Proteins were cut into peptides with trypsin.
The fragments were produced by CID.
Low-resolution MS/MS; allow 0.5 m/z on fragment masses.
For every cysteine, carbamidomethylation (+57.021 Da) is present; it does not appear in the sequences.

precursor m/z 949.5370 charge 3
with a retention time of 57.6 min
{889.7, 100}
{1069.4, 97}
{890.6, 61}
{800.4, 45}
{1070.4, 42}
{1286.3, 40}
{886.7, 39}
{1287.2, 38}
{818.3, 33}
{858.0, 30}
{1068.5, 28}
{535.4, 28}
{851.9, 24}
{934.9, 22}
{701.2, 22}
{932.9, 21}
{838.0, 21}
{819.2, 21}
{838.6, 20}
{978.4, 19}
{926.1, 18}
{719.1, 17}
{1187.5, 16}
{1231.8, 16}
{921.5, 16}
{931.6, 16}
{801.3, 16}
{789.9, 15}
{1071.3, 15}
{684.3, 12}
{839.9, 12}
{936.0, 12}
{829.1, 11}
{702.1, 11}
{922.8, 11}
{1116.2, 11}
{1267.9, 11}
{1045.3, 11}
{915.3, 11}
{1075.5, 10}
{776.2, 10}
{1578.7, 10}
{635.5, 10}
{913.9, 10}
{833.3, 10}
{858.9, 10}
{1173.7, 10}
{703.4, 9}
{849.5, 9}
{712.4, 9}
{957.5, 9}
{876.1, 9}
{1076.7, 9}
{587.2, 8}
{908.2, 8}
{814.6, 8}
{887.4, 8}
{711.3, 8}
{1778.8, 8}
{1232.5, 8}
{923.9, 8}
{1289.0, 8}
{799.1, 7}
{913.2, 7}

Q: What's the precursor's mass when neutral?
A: 2845.589 Da. Working: subtract the proton mass 1.00728 from the m/z, then multiply by 3.

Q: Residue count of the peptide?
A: It contains 28 residues.

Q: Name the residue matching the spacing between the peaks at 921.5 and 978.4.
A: The difference is 56.9, which corresponds to glycine (G), residue mass 57.0.

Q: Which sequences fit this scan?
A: FKPKPIPIGPPPPPSGGLPGTLNSDLPR, 99%

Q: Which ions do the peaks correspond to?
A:
y_10++ 535.4
y_5 587.2
b_12++ 635.5
y_6 701.2
y_6 iso1 702.1
b_6 711.3
b_15++ 776.2
b_17++ 833.3
y_17++ 838.0
y_26+++ 858.0
y_18++ 886.7
b_18++ 889.7
y_8 915.3
b_8 921.5
y_19-H2O++ 926.1
y_19++ 934.9
b_20-H2O++ 957.5
b_9 978.4
y_22++ 1068.5
y_10 1069.4
y_10 iso1 1070.4
b_10 1075.5
b_10 iso1 1076.7
y_24++ 1173.7
b_25++ 1231.8
y_26++ 1286.3

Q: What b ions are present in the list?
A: b6, b8, b9, b10, b12, b15, b17, b18 and b25.

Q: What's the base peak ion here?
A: At m/z 889.7: b_18++, corresponding to the first 18 residues (FKPKPIPIGPPPPPSGGL), charge 2+.